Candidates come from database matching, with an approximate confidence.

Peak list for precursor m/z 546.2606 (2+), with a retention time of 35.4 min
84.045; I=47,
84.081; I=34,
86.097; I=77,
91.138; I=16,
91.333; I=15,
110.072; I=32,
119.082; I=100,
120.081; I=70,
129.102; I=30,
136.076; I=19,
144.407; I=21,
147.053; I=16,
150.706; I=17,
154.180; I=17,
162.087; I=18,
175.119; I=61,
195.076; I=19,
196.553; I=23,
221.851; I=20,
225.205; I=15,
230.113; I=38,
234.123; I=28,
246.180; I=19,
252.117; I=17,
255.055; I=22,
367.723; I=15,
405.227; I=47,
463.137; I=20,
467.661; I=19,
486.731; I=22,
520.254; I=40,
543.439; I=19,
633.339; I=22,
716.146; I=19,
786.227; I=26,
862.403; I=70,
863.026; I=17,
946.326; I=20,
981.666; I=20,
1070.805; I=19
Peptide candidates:
#1 TQDNIDMVR 99%
Elemental formula: C43H74N14O17S; Monoisotopic mass: 1090.5077 Da; Intensity explained: 37%; Bond coverage: 5 of 8; From protein: Prothrombin (f2, A0A671UFW5); Protein positions: 110-118; Species: Sparus aurata; Neutral mass: 1090.507 Da; Residues whose order the peaks leave open: T1-Q2, D3-N4, M7-V8
Fragment annotation:
  175.119 y1+
  405.227 y3+
  520.254 y4+
  633.339 y5+
  862.403 y7+
  230.113 b2+
  252.117 y4-NH3++
  486.731 y8-H2O++
  84.045 immonium Q-NH3
  86.097 immonium L/I

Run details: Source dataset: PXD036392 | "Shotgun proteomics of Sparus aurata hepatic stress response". The sample originates from Sparus aurata. Conditions of this sample: material: liver; trial: overcrowding; time: 54 days. Cleavage enzyme: trypsin. Measurements were performed with Q Exactive as the instrument.